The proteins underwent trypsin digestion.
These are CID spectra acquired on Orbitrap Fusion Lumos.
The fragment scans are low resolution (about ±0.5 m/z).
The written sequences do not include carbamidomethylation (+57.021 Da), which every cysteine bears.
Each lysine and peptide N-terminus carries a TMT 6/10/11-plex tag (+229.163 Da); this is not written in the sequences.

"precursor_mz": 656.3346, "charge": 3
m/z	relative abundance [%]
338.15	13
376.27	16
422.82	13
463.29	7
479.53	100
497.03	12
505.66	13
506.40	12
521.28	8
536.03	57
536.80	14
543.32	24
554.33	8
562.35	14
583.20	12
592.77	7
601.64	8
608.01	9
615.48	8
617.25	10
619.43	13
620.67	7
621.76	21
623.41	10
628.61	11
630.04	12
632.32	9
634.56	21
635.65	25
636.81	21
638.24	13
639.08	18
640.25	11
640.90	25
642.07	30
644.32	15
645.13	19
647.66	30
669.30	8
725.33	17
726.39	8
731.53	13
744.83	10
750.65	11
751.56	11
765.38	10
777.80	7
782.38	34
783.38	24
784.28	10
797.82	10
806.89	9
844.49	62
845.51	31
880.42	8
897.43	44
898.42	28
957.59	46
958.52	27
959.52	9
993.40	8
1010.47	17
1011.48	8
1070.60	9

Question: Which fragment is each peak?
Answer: 338.15 -> y2 | 554.33 -> y4 | 725.33 -> y6 | 782.38 -> y7 | 897.43 -> y8 | 1010.47 -> y9 | 562.35 -> y10^2 | 844.49 -> b6 | 957.59 -> b7 | 479.53 -> b7^2 | 1070.60 -> b8 | 536.03 -> b8^2 | 765.38 -> y7-NH3 | 993.40 -> y9-NH3 | 726.39 -> y6 isotope | 845.51 -> b6 isotope | 898.42 -> y8 isotope | 958.52 -> b7 isotope | 1011.48 -> y9 isotope

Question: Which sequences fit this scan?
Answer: LDTGDIIIDGGNSEYR
Confidence in the match: firm
Could also be: none